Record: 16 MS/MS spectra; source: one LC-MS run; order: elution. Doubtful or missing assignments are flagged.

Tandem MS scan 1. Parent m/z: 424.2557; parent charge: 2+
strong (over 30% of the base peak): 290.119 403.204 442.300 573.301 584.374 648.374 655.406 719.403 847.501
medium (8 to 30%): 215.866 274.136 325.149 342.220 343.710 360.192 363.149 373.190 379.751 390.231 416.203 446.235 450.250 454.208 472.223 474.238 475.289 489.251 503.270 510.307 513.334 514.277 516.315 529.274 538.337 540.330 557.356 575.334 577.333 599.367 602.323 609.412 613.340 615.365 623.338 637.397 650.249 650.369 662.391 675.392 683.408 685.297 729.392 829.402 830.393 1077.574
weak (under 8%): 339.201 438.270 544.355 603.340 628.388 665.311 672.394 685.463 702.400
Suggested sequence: KAAAM[+15.9949]LVK
ID confidence: 99%
Could also be: -
Precursor mass error: -3.4 ppm
Intensity explained: 45%
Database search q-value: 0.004
Matched peaks:
584.374	y6-CH4SO
847.501	p
719.403	y7
655.406	y7-CH4SO
648.374	y6
442.300	y4-CH4SO
577.333	y5
513.334	y5-CH4SO
472.223	b5-NH3
602.323	b6
637.397	b7-CH4SO
489.251	b5
342.220	b4

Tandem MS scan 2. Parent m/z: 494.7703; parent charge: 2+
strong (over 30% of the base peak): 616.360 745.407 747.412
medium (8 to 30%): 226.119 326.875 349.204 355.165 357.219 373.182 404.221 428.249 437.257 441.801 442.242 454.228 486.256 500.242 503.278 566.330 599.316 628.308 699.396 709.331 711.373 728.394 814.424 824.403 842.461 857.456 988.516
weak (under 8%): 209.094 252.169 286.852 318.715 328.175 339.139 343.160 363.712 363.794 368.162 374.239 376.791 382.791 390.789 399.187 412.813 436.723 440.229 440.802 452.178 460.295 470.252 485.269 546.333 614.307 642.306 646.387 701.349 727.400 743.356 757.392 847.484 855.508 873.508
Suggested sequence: DKEIEQVK
ID confidence: 99%
Could also be: -
Precursor mass error: +2.4 ppm
Intensity explained: 42%
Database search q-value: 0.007
Matched peaks:
745.407	y6
616.360	y5
503.278	y4
728.394	y6-NH3
357.219	y3-NH3
486.256	b4
226.119	b2-H2O
355.165	b3-H2O
437.257	y7(2+)
824.403	b7-H2O
428.249	y7-H2O(2+)
727.400	y6-H2O
374.239	y3
743.356	b6
855.508	y7-H2O
873.508	y7
485.269	y4-H2O

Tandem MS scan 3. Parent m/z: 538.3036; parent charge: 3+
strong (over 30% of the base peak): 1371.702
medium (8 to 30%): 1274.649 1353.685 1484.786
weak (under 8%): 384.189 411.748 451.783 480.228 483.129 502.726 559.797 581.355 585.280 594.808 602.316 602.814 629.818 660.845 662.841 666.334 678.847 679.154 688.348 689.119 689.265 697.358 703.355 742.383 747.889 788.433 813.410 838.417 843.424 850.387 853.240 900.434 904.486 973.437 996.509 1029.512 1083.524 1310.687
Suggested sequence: KLPASQQASRGLSNR
ID confidence: 35%
Could also be: -
Matched peaks:
1371.702	y13
1484.786	y14
1274.649	y12
1353.685	y13-H2O
602.316	y11(2+)
384.189	PASQ internal

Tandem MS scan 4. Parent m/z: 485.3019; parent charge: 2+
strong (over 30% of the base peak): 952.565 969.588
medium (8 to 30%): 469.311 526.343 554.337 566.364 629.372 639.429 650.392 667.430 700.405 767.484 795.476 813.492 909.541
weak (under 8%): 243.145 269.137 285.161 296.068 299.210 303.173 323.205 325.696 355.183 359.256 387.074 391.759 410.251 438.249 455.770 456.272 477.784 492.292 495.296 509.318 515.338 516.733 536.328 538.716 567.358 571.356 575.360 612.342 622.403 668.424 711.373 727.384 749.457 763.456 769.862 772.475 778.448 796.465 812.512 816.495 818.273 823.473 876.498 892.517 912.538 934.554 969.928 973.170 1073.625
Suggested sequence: RLANVIQR
ID confidence: 99%
Could also be: -
Precursor mass error: +1.3 ppm
Intensity explained: 60%
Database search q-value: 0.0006
Matched peaks:
969.588	p
700.405	y6
813.492	y7
554.337	b5
526.343	a5
639.429	a6
795.476	b7
667.430	b6
629.372	y5
650.392	b6-NH3
767.484	a7
438.249	b4-NH3
778.448	b7-NH3
612.342	y5-NH3
515.338	y4
536.328	b5-H2O
796.465	y7-NH3
303.173	y2

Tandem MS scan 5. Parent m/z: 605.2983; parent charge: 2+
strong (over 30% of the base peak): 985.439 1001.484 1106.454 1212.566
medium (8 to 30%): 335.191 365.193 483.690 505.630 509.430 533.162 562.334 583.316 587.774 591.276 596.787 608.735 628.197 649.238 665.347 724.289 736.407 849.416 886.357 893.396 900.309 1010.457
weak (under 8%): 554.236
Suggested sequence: AHVGDFTFTSK
ID confidence: 90%
Could also be: -
Precursor mass error: -0.4 ppm
Intensity explained: 25%
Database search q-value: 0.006
Matched peaks:
1001.484	y9
596.787	p-NH3(2+)
335.191	y3
583.316	y5
365.193	b4

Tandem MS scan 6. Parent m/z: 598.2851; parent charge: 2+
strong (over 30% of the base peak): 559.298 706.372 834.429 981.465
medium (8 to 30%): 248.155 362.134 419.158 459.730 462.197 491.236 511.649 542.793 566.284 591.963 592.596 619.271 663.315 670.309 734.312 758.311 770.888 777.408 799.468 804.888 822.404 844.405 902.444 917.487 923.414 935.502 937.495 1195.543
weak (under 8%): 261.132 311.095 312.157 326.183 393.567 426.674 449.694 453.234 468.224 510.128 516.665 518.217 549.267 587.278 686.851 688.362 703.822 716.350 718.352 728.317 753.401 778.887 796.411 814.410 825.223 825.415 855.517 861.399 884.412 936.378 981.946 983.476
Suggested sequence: TGEMAFDPTVK
ID confidence: 90%
Could also be: -
Precursor mass error: -2.9 ppm
Intensity explained: 21%
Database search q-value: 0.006
Matched peaks:
706.372	y6
559.298	y5
777.408	y7
419.158	b4
688.362	y6-H2O

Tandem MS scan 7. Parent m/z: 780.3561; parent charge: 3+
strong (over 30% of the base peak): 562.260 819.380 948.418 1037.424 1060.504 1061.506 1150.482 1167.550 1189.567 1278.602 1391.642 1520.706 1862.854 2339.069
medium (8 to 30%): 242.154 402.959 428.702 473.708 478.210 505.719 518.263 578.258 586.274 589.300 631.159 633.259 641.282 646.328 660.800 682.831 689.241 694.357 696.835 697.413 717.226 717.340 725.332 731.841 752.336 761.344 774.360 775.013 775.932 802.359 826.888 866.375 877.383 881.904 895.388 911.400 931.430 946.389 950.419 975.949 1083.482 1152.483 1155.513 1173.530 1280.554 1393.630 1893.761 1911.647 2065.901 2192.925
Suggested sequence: KM[+15.9949]IEAGAC[+57.0215]C[+57.0215]IQIENQVSDEK
ID confidence: 99%
Could also be: -
Precursor mass error: -5.9 ppm
Intensity explained: 52%
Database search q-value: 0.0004
Matched peaks:
1037.424	b9
1391.642	b12
2339.069	p
948.418	y8
1061.506	y9
1189.567	y10
819.380	y7
1520.706	b13
931.430	b16(2+)
752.336	b13-NH3(2+)
478.210	y4
881.904	b15(2+)
589.300	b5
774.360	p-H2O(3+)
877.383	b8
518.263	b4
2192.925	b19
646.328	b6
975.949	y17(2+)
802.359	y7-NH3
586.274	y10-H2O(2+)
731.841	y12(2+)
911.400	y16(2+)

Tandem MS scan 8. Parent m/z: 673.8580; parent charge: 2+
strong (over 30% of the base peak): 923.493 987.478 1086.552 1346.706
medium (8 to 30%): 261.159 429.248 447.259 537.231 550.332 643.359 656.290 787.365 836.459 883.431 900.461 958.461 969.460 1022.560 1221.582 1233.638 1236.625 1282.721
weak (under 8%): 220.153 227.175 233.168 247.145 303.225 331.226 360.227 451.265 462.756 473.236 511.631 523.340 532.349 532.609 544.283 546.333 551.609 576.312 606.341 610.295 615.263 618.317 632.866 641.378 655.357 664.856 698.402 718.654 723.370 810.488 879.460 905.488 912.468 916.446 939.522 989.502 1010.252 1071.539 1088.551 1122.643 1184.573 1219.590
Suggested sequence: IFVSLIHEM[+15.9949]NK
ID confidence: 99%
Could also be: -
Precursor mass error: -3.7 ppm
Intensity explained: 64%
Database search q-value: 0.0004
Matched peaks:
1346.706	p
1086.552	b9
987.478	y8
923.493	y8-CH4SO
787.365	y6
1022.560	y9-CH4SO
656.290	y5-H2O
836.459	y7-CH4SO
900.461	y7
429.248	b4-H2O
537.231	y4
1233.638	y10
447.259	b4
883.431	y7-NH3
261.159	b2
810.488	b7
233.168	a2
610.295	y5-CH4SO
473.236	y4-CH4SO
664.856	p-H2O(2+)
451.265	SLIH internal
939.522	b8
360.227	b3

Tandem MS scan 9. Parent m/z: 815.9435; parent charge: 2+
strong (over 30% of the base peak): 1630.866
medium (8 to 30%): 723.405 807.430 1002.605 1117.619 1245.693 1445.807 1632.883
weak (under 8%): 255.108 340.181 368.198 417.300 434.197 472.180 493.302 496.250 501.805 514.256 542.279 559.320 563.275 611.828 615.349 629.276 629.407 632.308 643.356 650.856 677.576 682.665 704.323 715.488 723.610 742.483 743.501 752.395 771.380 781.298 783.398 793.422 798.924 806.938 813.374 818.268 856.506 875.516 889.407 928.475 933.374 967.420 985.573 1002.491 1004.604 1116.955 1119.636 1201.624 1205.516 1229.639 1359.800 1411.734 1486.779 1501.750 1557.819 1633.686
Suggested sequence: GQSLQDPYLNVLRK
ID confidence: 90%
Could also be: -
Precursor mass error: -7.0 ppm
Intensity explained: 38%
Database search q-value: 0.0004
Matched peaks:
1002.605	y8
1245.693	y10
1117.619	y9
723.405	y12(2+)
807.430	p-NH3(2+)
1445.807	y12
629.407	y5
493.302	y8-NH3(2+)
742.483	y6
1002.491	b9
806.938	p-H2O(2+)
985.573	y8-NH3
496.250	b5-H2O
255.108	b3-H2O
368.198	b4-H2O
501.805	y8(2+)
514.256	b5
889.407	b8
559.320	y9(2+)

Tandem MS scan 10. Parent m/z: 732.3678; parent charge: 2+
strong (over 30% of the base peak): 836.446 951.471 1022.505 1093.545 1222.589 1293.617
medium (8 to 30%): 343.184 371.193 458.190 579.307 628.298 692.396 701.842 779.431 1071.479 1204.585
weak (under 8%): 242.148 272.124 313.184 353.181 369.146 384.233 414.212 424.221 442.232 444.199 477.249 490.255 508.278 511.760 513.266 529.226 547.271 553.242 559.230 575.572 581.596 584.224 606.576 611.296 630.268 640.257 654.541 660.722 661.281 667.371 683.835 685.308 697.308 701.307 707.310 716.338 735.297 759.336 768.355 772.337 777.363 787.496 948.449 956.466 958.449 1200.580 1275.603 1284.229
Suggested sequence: AVAEAADGSLADFVK
ID confidence: 99%
Could also be: -
Precursor mass error: -6.4 ppm
Intensity explained: 77%
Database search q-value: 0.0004
Matched peaks:
1093.545	y11
1022.505	y10
1293.617	y13
951.471	y9
836.446	y8
1222.589	y12
628.298	b7
1204.585	y12-H2O
371.193	b4
692.396	y6
579.307	y5
1071.479	b12
779.431	y7
547.271	y11(2+)
513.266	b6
242.148	b3
442.232	b5
353.181	b4-H2O
508.278	y4
1275.603	y13-H2O
772.337	b9
490.255	y4-H2O
511.760	y10(2+)
424.221	b5-H2O
685.308	b8
272.124	AEA internal
956.466	b11

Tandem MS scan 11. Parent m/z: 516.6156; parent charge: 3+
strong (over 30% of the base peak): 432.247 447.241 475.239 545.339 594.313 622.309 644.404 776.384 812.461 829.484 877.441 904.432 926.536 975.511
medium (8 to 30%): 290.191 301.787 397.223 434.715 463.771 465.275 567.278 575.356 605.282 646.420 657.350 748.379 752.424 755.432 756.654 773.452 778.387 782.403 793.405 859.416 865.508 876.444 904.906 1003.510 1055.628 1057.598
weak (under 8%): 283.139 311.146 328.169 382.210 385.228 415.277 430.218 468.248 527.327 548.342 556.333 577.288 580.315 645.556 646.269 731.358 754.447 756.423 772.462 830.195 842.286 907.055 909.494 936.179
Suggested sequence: RGNFFPGQVISIGR
ID confidence: 99%
Could also be: -
Precursor mass error: -7.7 ppm
Intensity explained: 70%
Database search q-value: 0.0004
Matched peaks:
622.309	b5
545.339	y5
904.432	b8
926.536	y9
644.404	y6
594.313	a5
776.384	b7
432.247	y4
975.511	a9
447.241	a4
829.484	y8
475.239	b4
812.461	y8-NH3
1003.510	b9
755.432	y7-NH3
605.282	b5-NH3
876.444	a8
463.771	y9(2+)
748.379	a7
283.139	PGQ internal
772.462	y7
754.447	y7-H2O
328.169	b3
311.146	b3-NH3
527.327	y5-H2O

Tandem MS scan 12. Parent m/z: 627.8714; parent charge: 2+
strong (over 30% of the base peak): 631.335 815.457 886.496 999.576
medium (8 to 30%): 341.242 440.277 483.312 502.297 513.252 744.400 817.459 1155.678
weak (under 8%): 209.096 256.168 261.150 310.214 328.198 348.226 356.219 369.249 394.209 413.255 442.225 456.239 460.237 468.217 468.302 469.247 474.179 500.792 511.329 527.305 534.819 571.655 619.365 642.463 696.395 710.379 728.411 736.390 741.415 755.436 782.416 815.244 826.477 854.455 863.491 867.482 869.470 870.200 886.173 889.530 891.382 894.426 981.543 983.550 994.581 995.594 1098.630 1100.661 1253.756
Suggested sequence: VGVLAAIEQINK
ID confidence: 99%
Could also be: -
Precursor mass error: -4.8 ppm
Intensity explained: 57%
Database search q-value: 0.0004
Matched peaks:
886.496	y8
815.457	y7
999.576	y9
631.335	y5
1155.678	y11
502.297	y4
1098.630	y10
869.470	y8-NH3
619.365	p-NH3(2+)
369.249	b4
863.491	b9-H2O
256.168	b3
442.225	AIEQ internal
994.581	b10
511.329	b6

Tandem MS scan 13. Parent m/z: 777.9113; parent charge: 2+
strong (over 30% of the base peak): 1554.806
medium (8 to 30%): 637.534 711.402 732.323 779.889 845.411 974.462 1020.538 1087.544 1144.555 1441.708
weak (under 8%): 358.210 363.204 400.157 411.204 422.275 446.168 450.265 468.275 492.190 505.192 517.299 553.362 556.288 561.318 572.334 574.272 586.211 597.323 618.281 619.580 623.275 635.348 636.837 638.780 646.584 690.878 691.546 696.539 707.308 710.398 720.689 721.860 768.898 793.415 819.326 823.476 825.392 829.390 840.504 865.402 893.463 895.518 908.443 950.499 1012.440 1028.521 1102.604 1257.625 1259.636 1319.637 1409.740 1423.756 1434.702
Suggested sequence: LPSLGIELPEAQC[+57.0215]K
ID confidence: 90%
Could also be: -
Precursor mass error: -2.8 ppm
Intensity explained: 51%
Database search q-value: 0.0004
Matched peaks:
1554.806	p
732.323	y6
1441.708	y13
974.462	y8
1144.555	y10
845.411	y7
1087.544	y9
710.398	b7
468.275	b5
823.476	b8
1257.625	y11
450.265	b5-H2O
1102.604	b11-H2O
768.898	p-H2O(2+)

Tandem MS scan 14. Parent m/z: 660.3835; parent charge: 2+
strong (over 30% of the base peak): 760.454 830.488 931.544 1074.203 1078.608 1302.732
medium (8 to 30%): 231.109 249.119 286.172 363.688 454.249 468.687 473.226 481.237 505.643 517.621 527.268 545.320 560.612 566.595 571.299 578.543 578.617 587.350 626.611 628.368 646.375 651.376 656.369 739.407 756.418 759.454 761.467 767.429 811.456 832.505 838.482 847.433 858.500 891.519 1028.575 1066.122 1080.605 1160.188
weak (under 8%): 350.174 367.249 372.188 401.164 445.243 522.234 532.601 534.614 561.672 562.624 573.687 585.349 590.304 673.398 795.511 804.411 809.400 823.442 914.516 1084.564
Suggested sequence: QLFTAITVLDAK
ID confidence: 99%
Could also be: -
Precursor mass error: +2.1 ppm
Intensity explained: 34%
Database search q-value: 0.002
Matched peaks:
931.544	y9
1078.608	y10
830.488	y8
646.375	y6
759.454	y7
651.376	p-H2O(2+)
656.369	b6-H2O
587.350	y11-H2O(2+)
286.172	TAI internal
545.320	y5
628.368	y6-H2O
914.516	y9-NH3
372.188	b3-NH3

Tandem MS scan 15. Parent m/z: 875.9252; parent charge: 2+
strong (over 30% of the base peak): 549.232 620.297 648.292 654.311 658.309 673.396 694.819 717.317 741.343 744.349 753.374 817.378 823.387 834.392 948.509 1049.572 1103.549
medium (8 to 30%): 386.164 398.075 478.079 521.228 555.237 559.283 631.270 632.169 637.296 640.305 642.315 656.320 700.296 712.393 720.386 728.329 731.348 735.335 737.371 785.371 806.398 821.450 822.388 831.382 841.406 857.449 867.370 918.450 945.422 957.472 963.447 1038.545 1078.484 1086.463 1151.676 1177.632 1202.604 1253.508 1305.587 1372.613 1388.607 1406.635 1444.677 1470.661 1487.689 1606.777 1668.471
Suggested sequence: GYDNVVSVEDNLTVVQ
ID confidence: 99%
Could also be: -
Precursor mass error: -3.6 ppm
Intensity explained: 37%
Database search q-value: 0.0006
Matched peaks:
648.292	b6
817.378	b8-NH3
717.317	b7-H2O
1103.549	y10
549.232	b5
620.297	a6
834.392	b8
673.396	y6
945.422	b9-H2O
806.398	a8
735.335	b7
631.270	b6-NH3
963.447	b9
1487.689	b14-H2O
1202.604	y11
1305.587	b12
1406.635	b13
1388.607	b13-H2O
1078.484	b10

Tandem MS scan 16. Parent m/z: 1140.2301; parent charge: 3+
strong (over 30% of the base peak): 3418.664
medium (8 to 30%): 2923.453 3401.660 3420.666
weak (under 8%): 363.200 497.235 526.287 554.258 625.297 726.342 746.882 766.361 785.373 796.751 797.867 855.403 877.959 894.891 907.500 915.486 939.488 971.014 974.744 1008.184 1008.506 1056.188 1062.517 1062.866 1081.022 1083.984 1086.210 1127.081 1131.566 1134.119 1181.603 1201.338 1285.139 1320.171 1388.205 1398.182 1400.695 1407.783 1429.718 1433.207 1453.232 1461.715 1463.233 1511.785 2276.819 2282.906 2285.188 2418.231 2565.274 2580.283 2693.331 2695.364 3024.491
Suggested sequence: YAYVGATGAFGTVLAGRVANPTDVVEGYGDVSNK
ID confidence: 90%
Could also be: -
Precursor mass error: -4.6 ppm
Intensity explained: 60%
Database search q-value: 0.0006
Matched peaks:
3418.664	p
2693.331	y27
2565.274	y25
497.235	b4
1433.207	y29(2+)
1461.715	y30(2+)
2418.231	y24
625.297	b6
2580.283	b26
726.342	b7
877.959	b18(2+)
1453.232	y30-NH3(2+)
554.258	b5
1400.695	b28(2+)

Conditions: The enzyme used for digestion was trypsin. Mass spectrometer used: timsTOF Pro.